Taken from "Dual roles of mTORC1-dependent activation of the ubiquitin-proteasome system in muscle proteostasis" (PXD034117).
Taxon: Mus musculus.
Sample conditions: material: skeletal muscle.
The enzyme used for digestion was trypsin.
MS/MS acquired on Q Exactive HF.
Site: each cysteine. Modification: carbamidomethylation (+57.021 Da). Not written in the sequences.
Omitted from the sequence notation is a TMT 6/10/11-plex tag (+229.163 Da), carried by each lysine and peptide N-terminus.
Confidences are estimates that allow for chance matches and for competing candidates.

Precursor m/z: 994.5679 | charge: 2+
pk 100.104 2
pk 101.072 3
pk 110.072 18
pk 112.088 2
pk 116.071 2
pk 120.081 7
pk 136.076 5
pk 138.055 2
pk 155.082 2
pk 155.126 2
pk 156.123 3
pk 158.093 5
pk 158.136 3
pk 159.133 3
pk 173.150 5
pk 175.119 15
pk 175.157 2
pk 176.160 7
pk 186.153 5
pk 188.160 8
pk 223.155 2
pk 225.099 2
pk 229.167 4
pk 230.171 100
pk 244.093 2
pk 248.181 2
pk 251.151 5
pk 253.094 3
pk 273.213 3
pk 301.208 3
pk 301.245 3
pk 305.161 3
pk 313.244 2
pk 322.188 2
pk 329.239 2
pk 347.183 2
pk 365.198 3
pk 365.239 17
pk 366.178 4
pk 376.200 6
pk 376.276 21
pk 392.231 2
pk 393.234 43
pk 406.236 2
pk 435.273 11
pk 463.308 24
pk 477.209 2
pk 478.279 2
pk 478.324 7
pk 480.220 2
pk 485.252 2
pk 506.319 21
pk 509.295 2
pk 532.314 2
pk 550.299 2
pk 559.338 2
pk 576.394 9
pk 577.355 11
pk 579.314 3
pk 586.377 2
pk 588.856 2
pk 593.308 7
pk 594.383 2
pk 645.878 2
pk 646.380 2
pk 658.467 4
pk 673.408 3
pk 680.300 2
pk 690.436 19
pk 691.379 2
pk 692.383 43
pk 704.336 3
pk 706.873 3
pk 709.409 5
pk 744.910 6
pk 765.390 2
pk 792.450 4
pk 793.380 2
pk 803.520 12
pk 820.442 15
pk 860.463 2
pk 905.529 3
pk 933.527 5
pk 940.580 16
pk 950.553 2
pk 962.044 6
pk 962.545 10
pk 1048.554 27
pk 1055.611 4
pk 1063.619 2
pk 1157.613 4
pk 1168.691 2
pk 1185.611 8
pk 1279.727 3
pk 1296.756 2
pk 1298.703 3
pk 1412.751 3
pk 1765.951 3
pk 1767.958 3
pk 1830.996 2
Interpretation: YIADQLDHLNISK (99%)
Mods: only the fixed ones | Formula: C84[13C]8H148N20[15N]2O26 | Matched intensity: 70% | Backbone bonds with an ion: 12 of 12 | Taxon: Mus musculus | Observed mass: 1987.121 Da | Order not fixed by the main ion series: none
Assigned peaks:
101.072,Q immonium
110.072,H immonium
136.076,Y immonium
223.155,internal HL-CO
225.099,internal DH-CO
230.171,whole tag
244.093,internal DQ
251.151,internal HL
253.094,internal DH
365.239,a1
366.178,internal LDH
376.276,y1
393.234,b1
463.308,y2
478.279,internal HLNI
478.324,a2
480.220,internal DHLN
506.319,b2
576.394,y3
577.355,b3
593.308,b8²⁺
673.408,y4-NH3
690.436,y4
692.383,b4
706.873,b10²⁺
792.450,a5
803.520,y5
820.442,b5
905.529,a6
933.527,b6
940.580,y6
1048.554,b7
1055.611,y7
1157.613,a8
1168.691,y8
1185.611,b8
1279.727,y9-NH3
1296.756,y9
1298.703,b9
1412.751,b10